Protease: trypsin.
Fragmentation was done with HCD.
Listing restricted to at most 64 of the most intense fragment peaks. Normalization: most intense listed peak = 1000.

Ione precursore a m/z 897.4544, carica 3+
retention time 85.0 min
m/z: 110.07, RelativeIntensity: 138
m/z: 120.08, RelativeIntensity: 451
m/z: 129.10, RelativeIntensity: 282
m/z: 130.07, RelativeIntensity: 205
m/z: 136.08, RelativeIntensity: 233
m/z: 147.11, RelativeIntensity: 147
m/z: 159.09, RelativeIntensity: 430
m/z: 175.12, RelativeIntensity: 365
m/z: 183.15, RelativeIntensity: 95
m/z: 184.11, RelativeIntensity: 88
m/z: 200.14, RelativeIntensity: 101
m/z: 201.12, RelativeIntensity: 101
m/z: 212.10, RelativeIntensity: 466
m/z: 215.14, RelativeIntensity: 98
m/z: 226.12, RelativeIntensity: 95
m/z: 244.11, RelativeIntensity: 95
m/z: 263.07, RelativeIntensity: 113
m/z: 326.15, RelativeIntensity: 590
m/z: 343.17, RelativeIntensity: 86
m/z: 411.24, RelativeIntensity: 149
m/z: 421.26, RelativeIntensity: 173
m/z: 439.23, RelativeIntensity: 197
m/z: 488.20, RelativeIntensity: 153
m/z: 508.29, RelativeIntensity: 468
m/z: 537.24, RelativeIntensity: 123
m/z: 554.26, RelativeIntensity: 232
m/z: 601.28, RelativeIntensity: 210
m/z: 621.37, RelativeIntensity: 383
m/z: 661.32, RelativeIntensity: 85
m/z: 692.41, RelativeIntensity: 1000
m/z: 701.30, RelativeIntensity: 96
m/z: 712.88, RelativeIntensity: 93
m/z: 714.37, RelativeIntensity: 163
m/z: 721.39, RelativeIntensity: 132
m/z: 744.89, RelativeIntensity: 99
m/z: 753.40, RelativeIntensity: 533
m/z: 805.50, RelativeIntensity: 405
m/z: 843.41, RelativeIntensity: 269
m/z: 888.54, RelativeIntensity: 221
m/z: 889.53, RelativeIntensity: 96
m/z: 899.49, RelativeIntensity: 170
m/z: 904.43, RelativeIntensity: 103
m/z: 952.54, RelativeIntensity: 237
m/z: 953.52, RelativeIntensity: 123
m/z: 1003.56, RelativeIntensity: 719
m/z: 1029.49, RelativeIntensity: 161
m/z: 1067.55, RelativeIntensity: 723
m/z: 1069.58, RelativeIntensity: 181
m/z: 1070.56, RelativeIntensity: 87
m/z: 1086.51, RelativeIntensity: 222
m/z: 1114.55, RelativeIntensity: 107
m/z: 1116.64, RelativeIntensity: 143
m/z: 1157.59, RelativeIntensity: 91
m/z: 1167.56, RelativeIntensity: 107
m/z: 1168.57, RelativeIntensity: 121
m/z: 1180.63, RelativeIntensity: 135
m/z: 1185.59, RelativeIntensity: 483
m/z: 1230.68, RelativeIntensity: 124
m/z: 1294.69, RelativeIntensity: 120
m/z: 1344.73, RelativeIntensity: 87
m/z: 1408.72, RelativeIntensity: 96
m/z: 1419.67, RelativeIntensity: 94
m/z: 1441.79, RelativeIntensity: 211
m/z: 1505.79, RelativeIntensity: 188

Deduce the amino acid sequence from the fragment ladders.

The precursor is at m/z 897.4544, its charge is 3+, and its neutral mass is 2689.341 Da.

y-ion ladder, read starting at the C-terminus, from H2O plus a proton (19.018):
y1 175.12: +156.10 = R
y3 421.26: +246.14 = possibly F + V
y4 508.29: +87.03 = S
y5 621.37: +113.08 = L/I
y6 692.41: +71.04 = A
y7 805.50: +113.09 = L/I
y8 952.54: +147.04 = M(+15.99)
y9 1067.55: +115.01 = D
y10 1180.63: +113.08 = L/I
y11 1294.69: +114.06 = N
y12 1408.72: +114.03 = N
y13 1505.79: +97.07 = P
Subtracting the last y ion from MH+: 1184.56 = a stretch that the mass alone does not identify

b ions read from the N-terminal end; the starting point is a proton (1.007):
b(n) 488.20: +487.19 = a stretch that the mass alone does not identify
b(n) 601.28: +113.08 = L/I
b(n) 714.37: +113.09 = L/I
b(n) 843.41: +129.04 = E
b(n) 1029.49: +186.08 = W
b(n) 1086.51: +57.02 = G
b(n) 1185.59: +99.08 = V

What the steps support is [487.19]LLEWGVPNNLDM(+15.99)LALS[246.14]R; they leave the rest open. Leu and Ile weigh the same, so both are written L.

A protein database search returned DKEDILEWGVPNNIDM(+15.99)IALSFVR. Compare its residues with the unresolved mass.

DKED accounts for the 487.19 gap (calc. 487.191).
FV accounts for the 246.14 gap (calc. 246.137).
Whole peptide: calculated 2689.342 Da, measured 2689.341.

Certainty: 99%
Identified fragments:
120.08: F immonium
159.09: W immonium
175.12: y1
184.11: int(PN-CO)
201.12: int(LS)
212.10: int(PN)
226.12: b2-H2O
244.11: int(WG)
263.07: int(DM(+15.99))
326.15: int(PNN)
421.26: y3
439.23: int(PNNI)
488.20: b4
508.29: y4
554.26: int(PNNID)
601.28: b5
621.37: y5
692.41: y6
701.30: int(PNNIDM(+15.99))
714.37: b6
721.39: y13-CH4SO 2+
744.89: y13-NH3 2+
753.40: y13 2+
805.50: y7
843.41: b7
952.54: y8
1003.56: y9-CH4SO
1029.49: b8
1067.55: y9
1086.51: b9
1116.64: y10-CH4SO
1157.59: a10
1167.56: b10-H2O
1168.57: b10-NH3
1180.63: y10
1185.59: b10
1294.69: y11
1344.73: y12-CH4SO
1408.72: y12
1441.79: y13-CH4SO
1505.79: y13